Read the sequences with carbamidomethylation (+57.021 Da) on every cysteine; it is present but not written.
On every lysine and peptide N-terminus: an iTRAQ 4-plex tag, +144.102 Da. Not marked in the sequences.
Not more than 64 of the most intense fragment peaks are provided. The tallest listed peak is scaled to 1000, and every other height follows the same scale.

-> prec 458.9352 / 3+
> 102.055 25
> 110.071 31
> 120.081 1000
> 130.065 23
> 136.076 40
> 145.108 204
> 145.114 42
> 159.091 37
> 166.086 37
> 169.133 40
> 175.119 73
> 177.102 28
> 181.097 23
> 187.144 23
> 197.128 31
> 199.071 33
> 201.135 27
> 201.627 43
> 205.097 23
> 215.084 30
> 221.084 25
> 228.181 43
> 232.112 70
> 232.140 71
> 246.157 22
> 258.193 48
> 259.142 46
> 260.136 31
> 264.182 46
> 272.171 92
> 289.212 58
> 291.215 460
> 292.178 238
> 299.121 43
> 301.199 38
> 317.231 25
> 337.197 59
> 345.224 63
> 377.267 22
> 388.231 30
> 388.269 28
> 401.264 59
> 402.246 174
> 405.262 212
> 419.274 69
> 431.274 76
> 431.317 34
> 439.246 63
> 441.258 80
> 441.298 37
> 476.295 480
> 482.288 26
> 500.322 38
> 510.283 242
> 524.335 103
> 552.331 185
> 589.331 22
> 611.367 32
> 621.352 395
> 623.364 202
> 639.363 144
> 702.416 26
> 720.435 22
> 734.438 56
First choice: FLFSLFGQK
Conf.: 0.90
Chemical formula: C63[13C]6H103N13[15N]2O14 | Precursor mass error: -8.2 ppm | Intensity explained: 68% | Bonds covered: 8 of 8 | Source protein: Aminoacyl tRNA synthase complex-interacting multifunctional protein 2 (Aimp2, Q8R010) | Protein positions: 216-224
Ion assignments: 120.081: Imm-F; 476.295: y3+; 291.215: y1+; 621.352: b4-H2O+; 292.178: b1+; 405.262: b2+; 145.108: intact tag; 623.364: y4+; 552.331: b3+; 402.246: y2-NH3+; 639.363: b4+; 524.335: a3+; 419.274: y2+; 401.264: y2-H2O+; 734.438: b5-H2O+; 264.182: a1+; 201.627: y2-NH3++; 611.367: a4+; 177.102: int. FG-CO; 205.097: int. FG; 377.267: a2+

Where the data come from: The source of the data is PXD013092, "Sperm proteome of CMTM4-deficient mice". Biological source: Mus musculus. Sample details: material: sperm; itraq mix: Cmtm4 knockout and wild type. Protein digestion was performed with trypsin. MS instrument: Q Exactive.